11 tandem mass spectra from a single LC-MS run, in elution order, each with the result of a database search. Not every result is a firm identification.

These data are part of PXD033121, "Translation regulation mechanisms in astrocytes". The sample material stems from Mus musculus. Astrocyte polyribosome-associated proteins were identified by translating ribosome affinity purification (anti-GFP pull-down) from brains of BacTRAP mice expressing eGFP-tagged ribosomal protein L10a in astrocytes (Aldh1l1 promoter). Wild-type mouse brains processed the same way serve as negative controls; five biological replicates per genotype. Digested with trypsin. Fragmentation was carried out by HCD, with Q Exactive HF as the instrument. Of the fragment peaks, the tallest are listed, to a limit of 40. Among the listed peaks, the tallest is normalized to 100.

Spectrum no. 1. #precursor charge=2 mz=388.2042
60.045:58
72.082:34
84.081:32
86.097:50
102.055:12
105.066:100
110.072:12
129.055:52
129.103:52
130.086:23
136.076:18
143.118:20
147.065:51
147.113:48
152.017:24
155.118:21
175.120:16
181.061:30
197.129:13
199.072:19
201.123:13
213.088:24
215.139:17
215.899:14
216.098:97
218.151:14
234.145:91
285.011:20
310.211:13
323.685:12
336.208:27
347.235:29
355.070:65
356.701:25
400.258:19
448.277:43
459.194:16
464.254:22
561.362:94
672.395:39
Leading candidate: [Delta:H(2)C(2)]-EGVM[Oxidation]VAK
Estimated probability: 0.40
Also possible: none close
Observed mass: 774.394 Da
Ion assignments:
72.082: immonium V
84.081: immonium K-NH3
102.055: immonium E
129.103: y1-H2O
130.086: y1-NH3
147.113: y1
201.123: y2-NH3
213.088: b2
218.151: y2
400.258: y4-CH4SO
459.194: b4
464.254: y4

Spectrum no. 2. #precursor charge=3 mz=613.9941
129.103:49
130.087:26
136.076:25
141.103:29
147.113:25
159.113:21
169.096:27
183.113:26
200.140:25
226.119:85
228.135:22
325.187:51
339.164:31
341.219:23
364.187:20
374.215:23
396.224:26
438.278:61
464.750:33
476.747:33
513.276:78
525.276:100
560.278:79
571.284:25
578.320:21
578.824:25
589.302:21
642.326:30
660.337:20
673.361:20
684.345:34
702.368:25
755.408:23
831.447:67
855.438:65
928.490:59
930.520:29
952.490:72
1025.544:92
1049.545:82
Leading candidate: unidentified
Observed mass: 1838.960 Da

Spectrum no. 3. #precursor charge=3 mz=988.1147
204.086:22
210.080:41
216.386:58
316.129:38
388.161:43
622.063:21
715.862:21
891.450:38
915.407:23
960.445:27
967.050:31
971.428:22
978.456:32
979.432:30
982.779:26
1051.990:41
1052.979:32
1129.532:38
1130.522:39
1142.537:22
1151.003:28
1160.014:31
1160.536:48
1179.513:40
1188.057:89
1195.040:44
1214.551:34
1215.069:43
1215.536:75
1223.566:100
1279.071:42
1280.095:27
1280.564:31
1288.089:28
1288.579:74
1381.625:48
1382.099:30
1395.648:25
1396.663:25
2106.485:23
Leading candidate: SNWEAGNTFTC[Carbamidomethyl]SVLHEGLHNHHTE[Carbamidomethyl]K
Estimated probability: 0.10
Also possible: SNWEAGNTFTC[Carbamidomethyl]SVLHEGLHNH[Carbamidomethyl]HTEK, 0.10; SNWEAGNTFTC[Carbamidomethyl]SVLHEGLHNHH[Carbamidomethyl]TEK, 0.10; SNWEAGNTFTC[Carbamidomethyl]SVLHEGLH[Carbamidomethyl]NHHTEK, 0.10
Observed mass: 2961.322 Da
Ion assignments (best match):
388.161: b3
978.456: y16^2+
1051.990: y17^2+
1188.057: y20^2+
1214.551: y21-H2O^2+
1223.566: y21^2+
1279.071: y22-H2O^2+
1288.089: y22^2+
1395.648: y11
1396.663: y11 isotope

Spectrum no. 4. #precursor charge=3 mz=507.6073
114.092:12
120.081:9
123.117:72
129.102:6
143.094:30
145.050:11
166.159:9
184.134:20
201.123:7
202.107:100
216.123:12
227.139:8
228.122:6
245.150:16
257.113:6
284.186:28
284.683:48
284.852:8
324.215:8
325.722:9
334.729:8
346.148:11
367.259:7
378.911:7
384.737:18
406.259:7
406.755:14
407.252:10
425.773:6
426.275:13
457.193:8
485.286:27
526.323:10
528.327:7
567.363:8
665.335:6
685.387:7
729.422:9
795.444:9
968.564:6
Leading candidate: [Acetyl]-VDEAVAVLQAHQAK
Estimated probability: 0.35
Also possible: none close
Observed mass: 1519.800 Da
Ion assignments:
114.092: a1
129.102: y1-H2O
201.123: y2-NH3
257.113: b2
457.193: b4
665.335: y6-NH3
795.444: y7

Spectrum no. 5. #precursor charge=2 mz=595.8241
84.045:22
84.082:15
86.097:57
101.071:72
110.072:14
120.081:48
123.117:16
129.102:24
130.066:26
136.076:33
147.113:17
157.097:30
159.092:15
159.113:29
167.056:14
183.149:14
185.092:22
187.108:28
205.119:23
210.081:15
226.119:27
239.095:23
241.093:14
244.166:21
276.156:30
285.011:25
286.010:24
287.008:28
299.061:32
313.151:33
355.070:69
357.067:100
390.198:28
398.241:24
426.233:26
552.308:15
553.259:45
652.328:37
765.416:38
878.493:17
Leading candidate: SPQLLVYD[Carbamidomethyl]AK
Estimated probability: 0.75
Also possible: none close
Observed mass: 1189.634 Da
Ion assignments:
84.045: immonium Q-NH3
84.082: immonium K-NH3
86.097: immonium L/I
101.071: immonium Q
129.102: y1-H2O
136.076: immonium Y
147.113: y1
157.097: a2
185.092: b2
313.151: b3
390.198: y3
398.241: a4
426.233: b4
552.308: y9^2+
553.259: y4
652.328: y5
765.416: y6
878.493: y7

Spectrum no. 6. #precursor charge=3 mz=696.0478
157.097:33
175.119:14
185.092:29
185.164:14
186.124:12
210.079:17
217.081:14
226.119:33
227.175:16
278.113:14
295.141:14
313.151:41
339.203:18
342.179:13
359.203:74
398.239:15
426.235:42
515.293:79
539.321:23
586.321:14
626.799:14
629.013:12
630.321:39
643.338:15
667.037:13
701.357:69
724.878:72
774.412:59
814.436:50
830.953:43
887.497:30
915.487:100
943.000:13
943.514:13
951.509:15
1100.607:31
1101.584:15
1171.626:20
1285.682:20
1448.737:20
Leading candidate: SPQLLVYNAK[Carbamidomethyl]TLADGVPSR
Estimated probability: 0.75
Also possible: none close
Observed mass: 2085.122 Da
Ion assignments:
157.097: a2
175.119: y1
185.092: b2
226.119: internal PQ
227.175: internal LL
278.113: internal YN
295.141: b3-H2O
313.151: b3
339.203: internal PQL
342.179: y3-NH3
359.203: y3
398.239: a4
426.235: b4
515.293: y5
539.321: b5
586.321: b10^2+
630.321: y6
643.338: y12^2+
667.037: y18^3+
701.357: y7
724.878: y13^2+
774.412: y14^2+
814.436: y8
830.953: y15^2+
887.497: y16^2+
915.487: b8
1100.607: y10
1285.682: y12
1448.737: y13

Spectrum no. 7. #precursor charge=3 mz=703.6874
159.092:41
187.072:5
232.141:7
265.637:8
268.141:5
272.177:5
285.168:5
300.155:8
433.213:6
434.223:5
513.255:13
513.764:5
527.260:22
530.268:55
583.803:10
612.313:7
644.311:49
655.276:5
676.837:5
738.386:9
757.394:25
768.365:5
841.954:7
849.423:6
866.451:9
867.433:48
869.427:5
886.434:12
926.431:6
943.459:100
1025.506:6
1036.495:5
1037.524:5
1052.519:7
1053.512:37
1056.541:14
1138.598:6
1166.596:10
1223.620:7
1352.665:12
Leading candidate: QRPGQ[Deamidated]GLEWIGEINPSNGR
Estimated probability: 0.90
Also possible: none close
Modifications: deamidation on Q5 | Cleavages seen: 11 of 18 | Observed mass: 2108.040 Da
Ion assignments:
159.092: immonium W
187.072: internal GQ[Deamidated]
232.141: y2
265.637: y5^2+
268.141: b2-NH3
285.168: b2
300.155: internal Q[Deamidated]GL
433.213: y4
434.223: b8^2+
527.260: b9^2+
530.268: y5
583.803: b10^2+
612.313: b11^2+
644.311: y6
676.837: b12^2+
738.386: b7
757.394: y7
849.423: b8-H2O
867.433: b8
886.434: y8
926.431: y9-NH3
943.459: y9
1036.495: b9-NH3
1053.512: b9
1056.541: y10
1138.598: a10
1166.596: b10
1223.620: b11
1352.665: b12

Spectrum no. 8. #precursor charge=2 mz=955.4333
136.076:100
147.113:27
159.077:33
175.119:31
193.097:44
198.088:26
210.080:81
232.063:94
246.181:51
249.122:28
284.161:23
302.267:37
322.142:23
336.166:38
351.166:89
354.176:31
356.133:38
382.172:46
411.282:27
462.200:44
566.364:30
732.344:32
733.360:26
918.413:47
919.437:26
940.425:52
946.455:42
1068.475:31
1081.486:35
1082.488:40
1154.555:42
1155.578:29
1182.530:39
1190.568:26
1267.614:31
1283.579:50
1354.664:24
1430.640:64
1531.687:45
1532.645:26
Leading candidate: ASGYTFTTYWM[Oxidation]HW[Oxidation]VK
Estimated probability: 0.45
Also possible: ASGYTFTTYWM[Oxidation]H[Oxidation]WVK, 0.25
Observed mass: 1908.852 Da
Ion assignments (best match):
136.076: immonium Y
147.113: y1
159.077: b2
198.088: b3-H2O
246.181: y2
462.200: b5-H2O
732.344: y5
918.413: y6
1081.486: y7
1082.488: y7 isotope
1182.530: y8
1283.579: y9
1430.640: y10
1531.687: y11

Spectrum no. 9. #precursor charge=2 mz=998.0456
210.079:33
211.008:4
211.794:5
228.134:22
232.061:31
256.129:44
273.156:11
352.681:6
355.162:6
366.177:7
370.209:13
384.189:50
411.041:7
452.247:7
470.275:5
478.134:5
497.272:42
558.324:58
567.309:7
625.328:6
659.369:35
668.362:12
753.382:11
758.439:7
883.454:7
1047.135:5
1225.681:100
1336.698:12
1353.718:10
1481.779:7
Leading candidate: [Formyl]-QVQLQQSGAELVKPGASVK
Estimated probability: 0.40
Also possible: none close
Observed mass: 1994.077 Da
Ion assignments:
228.134: a2
256.129: b2
366.177: b3-H2O
370.209: internal QLQ
384.189: b3
497.272: b4
558.324: y6
625.328: b5
753.382: b6
1225.681: y13-NH3
1481.779: y15-NH3

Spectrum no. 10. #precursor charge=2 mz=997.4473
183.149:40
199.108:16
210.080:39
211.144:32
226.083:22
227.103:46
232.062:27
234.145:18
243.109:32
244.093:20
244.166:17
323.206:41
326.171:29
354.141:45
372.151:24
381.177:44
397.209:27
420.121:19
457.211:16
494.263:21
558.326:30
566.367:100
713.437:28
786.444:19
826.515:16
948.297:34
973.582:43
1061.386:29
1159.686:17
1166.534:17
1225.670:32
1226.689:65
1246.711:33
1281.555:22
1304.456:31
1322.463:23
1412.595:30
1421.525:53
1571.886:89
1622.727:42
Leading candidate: [Formyl]-NTQPIMDTDGSYFVYSK
Estimated probability: 0.35
Also possible: none close
Observed mass: 1992.880 Da
Ion assignments:
226.083: b2-H2O
234.145: y2
244.093: b2
354.141: b3-H2O
372.151: b3
397.209: y3
457.211: internal PIMD
1166.534: y10
1281.555: y11
1412.595: y12
1622.727: y14

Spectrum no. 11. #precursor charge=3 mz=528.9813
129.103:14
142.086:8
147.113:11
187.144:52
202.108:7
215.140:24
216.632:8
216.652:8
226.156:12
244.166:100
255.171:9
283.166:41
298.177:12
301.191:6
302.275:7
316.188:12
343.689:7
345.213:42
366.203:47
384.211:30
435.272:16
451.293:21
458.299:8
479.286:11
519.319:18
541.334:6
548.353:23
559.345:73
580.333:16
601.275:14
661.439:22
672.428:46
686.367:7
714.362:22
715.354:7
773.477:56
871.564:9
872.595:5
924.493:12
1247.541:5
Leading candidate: none found
Observed mass: 1583.922 Da